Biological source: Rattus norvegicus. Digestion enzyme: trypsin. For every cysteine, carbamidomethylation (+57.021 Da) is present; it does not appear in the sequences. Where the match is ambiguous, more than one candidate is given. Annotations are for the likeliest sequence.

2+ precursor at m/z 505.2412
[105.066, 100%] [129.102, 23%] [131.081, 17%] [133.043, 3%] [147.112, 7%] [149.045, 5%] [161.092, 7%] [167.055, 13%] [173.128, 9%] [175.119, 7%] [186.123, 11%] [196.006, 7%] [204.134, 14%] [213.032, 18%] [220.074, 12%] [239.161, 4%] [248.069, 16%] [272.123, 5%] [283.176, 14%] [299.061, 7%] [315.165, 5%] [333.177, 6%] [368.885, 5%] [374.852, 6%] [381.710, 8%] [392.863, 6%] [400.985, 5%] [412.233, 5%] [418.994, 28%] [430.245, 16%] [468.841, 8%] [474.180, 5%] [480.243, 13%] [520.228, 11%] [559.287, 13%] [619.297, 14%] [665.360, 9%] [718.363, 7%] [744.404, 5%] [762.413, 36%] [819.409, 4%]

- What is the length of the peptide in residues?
  The peptide has 9 residues.

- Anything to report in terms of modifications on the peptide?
  No.

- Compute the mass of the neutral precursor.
  The neutral mass is 1008.468 Da, from (m/z − 1.00728) × 2.

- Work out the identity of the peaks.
  y1-H2O at 129.102, Imm-C(cam) at 133.043, y1 at 147.112, y2-H2O at 186.123, y2 at 204.134, a2 at 220.074, b2 at 248.069, internal PGK at 283.176, y3-H2O at 315.165, y3 at 333.177, y7++ at 381.710, internal PGKF at 430.245, y4 at 480.243, internal PGKFE at 559.287, y6 at 665.360, y7-H2O at 744.404, y7 at 762.413

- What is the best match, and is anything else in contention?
  SCPGKFEGK
Confidence: 99%

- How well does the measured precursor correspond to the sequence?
  The expected m/z is 505.2422, making the error -2.0 ppm.